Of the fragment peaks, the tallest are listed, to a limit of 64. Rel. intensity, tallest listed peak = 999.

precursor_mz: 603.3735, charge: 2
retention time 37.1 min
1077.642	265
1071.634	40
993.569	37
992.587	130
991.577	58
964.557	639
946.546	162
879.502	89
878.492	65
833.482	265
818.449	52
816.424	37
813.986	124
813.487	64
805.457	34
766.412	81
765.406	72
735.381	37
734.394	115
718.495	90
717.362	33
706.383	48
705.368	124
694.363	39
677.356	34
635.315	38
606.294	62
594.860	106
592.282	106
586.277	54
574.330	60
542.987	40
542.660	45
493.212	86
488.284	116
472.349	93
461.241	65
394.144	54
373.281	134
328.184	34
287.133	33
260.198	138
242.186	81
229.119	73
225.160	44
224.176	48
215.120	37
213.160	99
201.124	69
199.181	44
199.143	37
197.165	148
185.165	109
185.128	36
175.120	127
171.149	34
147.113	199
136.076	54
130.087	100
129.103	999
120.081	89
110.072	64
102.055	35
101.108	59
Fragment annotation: y1 147.113 | y2 260.198 | y3 373.281 | y4 472.349 | y6 718.495 | y8 964.557 | y9 1077.642 | b2 242.186 | b6 734.394 | b8 946.546 | y1-H2O 129.103 | y1-NH3 130.087 | b2-H2O 224.176 | b2-NH3 225.160 | b6-NH3 717.362 | a1 101.108 | parent-NH3++ 594.860 | internal MDF 394.144 | internal DFVV 461.241 | internal MDFV 493.212 | imm. F 120.081
Candidate sequences:
* KIMDFVVLLK [very high]
Error: +5.9 ppm | Backbone bonds with an ion: 7 of 9 | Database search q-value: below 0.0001 | Residues whose order the peaks leave open: M3-D4, F5-V6

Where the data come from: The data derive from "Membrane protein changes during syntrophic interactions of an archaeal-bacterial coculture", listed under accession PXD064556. Organisms in this study: Nitratidesulfovibrio vulgaris str. Hildenborough and Methanococcus maripaludis S2. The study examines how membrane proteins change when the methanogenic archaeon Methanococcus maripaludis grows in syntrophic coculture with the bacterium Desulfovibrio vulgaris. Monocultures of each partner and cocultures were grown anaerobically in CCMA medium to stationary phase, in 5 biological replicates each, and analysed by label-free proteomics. Sample conditions: material: whole cells; medium: CCMA medium, anaerobic, 37 °C; time: stationary phase. Proteins were proteolysed with trypsin. MS2 spectra: HCD, acquired on Orbitrap Exploris 480.